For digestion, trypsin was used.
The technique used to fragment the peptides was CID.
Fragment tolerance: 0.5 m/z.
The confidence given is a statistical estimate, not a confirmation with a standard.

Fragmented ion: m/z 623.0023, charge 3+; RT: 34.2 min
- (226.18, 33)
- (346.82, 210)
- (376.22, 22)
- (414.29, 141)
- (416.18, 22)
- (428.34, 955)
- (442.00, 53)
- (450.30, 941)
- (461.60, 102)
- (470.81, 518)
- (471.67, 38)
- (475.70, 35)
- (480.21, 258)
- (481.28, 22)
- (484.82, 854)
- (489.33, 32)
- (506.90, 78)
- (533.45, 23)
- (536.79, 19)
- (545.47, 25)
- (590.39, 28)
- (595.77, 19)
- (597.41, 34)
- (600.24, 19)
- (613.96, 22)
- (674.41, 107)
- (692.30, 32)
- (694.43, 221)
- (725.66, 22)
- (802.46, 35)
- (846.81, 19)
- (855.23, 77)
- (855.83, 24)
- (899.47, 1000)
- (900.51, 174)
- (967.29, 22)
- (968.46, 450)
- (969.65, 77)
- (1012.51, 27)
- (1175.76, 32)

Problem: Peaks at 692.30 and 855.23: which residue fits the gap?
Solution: Gap of 162.93 observed, consistent with residue mass 163.06 for tyrosine (Y).

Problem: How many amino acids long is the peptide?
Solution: The peptide is 13 residues long.

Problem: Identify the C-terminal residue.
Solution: That is arginine (R).

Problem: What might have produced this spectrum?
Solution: [TMT6plex]-LHPDYIPQEELQR
Est. probability: 0.99
Other candidates: none

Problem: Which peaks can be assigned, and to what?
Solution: {"416.18": "y_3", "545.47": "y_4", "674.41": "y_5", "802.46": "y_6", "899.47": "y_7", "450.30": "y_7++", "1012.51": "y_8", "506.90": "y_8++", "694.43": "y_11++", "480.21": "b_2", "692.30": "b_4", "346.82": "b_4++", "855.23": "b_5", "428.34": "b_5++", "968.46": "b_6", "484.82": "b_6++", "533.45": "b_7++", "597.41": "b_8++", "475.70": "b_6-H2O++", "481.28": "b_2 isotope", "900.51": "y_7 isotope", "969.65": "b_6 isotope"}